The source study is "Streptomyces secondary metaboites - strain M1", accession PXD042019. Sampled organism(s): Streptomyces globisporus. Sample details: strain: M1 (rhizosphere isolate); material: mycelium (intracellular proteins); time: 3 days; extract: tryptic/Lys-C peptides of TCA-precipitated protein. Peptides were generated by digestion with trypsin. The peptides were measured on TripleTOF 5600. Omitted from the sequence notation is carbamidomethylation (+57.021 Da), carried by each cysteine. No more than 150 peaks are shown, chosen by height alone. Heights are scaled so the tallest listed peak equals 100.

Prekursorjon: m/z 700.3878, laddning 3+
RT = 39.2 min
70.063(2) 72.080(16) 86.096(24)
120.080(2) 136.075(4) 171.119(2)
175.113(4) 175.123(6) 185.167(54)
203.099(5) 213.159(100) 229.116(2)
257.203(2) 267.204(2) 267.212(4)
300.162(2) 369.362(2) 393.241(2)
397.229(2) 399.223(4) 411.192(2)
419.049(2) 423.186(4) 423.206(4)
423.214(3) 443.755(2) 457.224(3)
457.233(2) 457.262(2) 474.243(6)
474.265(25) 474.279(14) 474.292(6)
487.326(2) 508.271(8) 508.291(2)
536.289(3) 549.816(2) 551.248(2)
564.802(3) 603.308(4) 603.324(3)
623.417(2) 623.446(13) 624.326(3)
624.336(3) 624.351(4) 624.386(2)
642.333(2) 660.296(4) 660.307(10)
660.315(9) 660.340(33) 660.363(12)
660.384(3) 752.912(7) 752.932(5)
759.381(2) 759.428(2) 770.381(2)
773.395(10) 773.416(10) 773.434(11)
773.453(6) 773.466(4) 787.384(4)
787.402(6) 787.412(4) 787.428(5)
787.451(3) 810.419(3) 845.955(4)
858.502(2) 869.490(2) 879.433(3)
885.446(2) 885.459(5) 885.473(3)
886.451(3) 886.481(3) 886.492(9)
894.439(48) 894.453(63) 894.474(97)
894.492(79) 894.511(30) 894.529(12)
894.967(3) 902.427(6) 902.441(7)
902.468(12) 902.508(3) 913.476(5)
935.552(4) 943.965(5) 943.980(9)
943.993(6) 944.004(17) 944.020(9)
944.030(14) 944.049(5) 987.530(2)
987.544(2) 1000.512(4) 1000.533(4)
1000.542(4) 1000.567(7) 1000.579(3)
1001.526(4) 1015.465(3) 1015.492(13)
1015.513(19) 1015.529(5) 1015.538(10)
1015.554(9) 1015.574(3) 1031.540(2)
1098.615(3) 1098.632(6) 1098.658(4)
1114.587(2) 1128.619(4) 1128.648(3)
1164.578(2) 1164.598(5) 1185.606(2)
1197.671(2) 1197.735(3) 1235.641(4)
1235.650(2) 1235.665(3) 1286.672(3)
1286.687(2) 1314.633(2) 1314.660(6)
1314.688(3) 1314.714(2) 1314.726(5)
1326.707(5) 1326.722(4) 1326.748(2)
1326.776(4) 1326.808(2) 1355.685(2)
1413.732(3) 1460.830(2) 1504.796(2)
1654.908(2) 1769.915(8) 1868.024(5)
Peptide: VLVPADRIAYVEIGEPTTR
Certainty: confident, 99%
Formula: C94H155N25O29; Calculated mass: 2098.1423 Da; Precursor mass error: -0.3 ppm; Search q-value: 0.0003; Neutral mass: 2098.142 Da; Order not shown by the fragments: R7-I8, P16-R19
Peak labels:
immonium P	70.063
immonium V	72.080
immonium L/I	86.096
immonium Y	136.075
a2	185.167
b2	213.159
int VEIG	399.223
y4-17	457.233
y4	474.265
b10^2+	549.816
y5	603.308
int PADRIA	624.351
y6-18	642.333
y6	660.340
y13^2+	752.912
y7	773.416
y14^2+	810.419
y15^2+	845.955
y8-17	885.446
y16-18^2+	885.459
y16^2+	894.474
y8	902.468
b9	935.552
y17^2+	944.004
y18^2+	1000.542
y9	1001.526
b10	1098.632
y10	1164.598
y11	1235.641
b12	1326.722
y13	1504.796
y16-18	1769.915